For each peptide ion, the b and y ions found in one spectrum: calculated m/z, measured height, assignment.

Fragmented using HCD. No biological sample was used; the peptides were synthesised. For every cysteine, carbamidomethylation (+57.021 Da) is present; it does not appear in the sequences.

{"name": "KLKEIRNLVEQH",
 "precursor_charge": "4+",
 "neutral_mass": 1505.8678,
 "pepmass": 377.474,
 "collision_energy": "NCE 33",
 "mz": [156.077, 242.186, 284.135, 384.758, 413.178, 441.780, 448.241, 498.322, 499.324, 504.783, 512.246, 547.856, 569.304, 882.552],
 "intensity": [1000, 50, 40, 30, 210, 240, 10, 170, 30, 20, 50, 20, 20, 10],
 "label": ["y1", "b2", "y2", "b6++", "y3", "b7++", "y7++", "b8++", "b4", "y8++", "y4", "b9++", "y9++", "b7"]}

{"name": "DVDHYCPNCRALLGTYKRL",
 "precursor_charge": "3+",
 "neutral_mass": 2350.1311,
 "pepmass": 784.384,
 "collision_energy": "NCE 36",
 "mz": [215.103, 288.203, 330.130, 369.219, 416.298, 425.761, 467.188, 579.361, 595.872, 630.252, 659.259, 675.887, 680.409, 694.777, 732.909, 737.430, 751.319, 781.435, 790.282, 807.861, 836.372, 850.515, 861.451, 942.982, 963.599, 1001.378, 1011.512, 1034.636, 1069.025],
 "intensity": [150, 60, 40, 20, 30, 20, 430, 30, 30, 150, 40, 50, 30, 30, 30, 220, 30, 750, 100, 10, 10, 120, 950, 1000, 50, 10, 200, 90, 150],
 "label": ["b2", "y2", "b3", "y6++", "y3", "y7++", "b4", "y4", "y10++", "b5", "b10++", "y11++", "y5", "b11++", "y12++", "y6", "b12++", "y13++", "b6", "b13++", "b14++", "y7", "y14++", "y15++", "y8", "b8", "y16++", "y9", "y17++"]}

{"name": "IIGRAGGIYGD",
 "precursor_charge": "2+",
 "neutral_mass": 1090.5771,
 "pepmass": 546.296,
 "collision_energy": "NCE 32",
 "mz": [134.045, 191.066, 227.175, 313.193, 354.130, 369.735, 440.298, 511.335, 568.357, 625.378, 738.462, 808.395, 865.416, 901.525, 958.547, 978.500],
 "intensity": [310, 550, 120, 10, 310, 20, 50, 10, 30, 260, 1000, 10, 830, 360, 60, 200],
 "label": ["y1", "y2", "b2", "b7++", "y3", "b8++", "b4", "b5", "b6", "b7", "b8", "y8", "y9", "b9", "b10", "y10"]}

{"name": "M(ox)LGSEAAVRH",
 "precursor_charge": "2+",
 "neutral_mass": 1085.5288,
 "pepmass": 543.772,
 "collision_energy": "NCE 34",
 "mz": [156.077, 261.127, 312.178, 318.148, 411.246, 413.712, 482.283, 553.320, 682.363, 769.395, 826.417, 931.467, 939.501],
 "intensity": [800, 290, 120, 130, 60, 60, 140, 280, 310, 300, 1000, 80, 100],
 "label": ["y1", "b2", "y2", "b3", "y3", "y8++", "y4", "y5", "y6", "y7", "y8", "b9", "y9"]}

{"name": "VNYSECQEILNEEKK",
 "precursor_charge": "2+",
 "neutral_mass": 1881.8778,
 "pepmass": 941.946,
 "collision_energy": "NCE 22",
 "mz": [147.113, 214.119, 275.208, 377.182, 404.250, 464.214, 533.293, 593.257, 645.822, 647.336, 710.343, 753.287, 753.859, 760.420, 835.391, 873.504, 881.346, 892.412, 1002.547, 1010.388, 1123.472, 1130.605, 1236.557, 1290.636, 1419.678, 1479.642, 1506.710, 1608.685, 1669.774],
 "intensity": [80, 390, 310, 230, 140, 100, 150, 120, 50, 460, 60, 50, 340, 490, 1000, 260, 80, 410, 240, 160, 270, 180, 70, 430, 220, 60, 290, 70, 130],
 "label": ["y1", "b2", "y2", "b3", "y3", "b4", "y4", "b5", "y10++", "y5", "y11++", "b6", "y12++", "y6", "y13++", "y7", "b7", "y14++", "y8", "b8", "b9", "y9", "b10", "y10", "y11", "b12", "y12", "b13", "y13"]}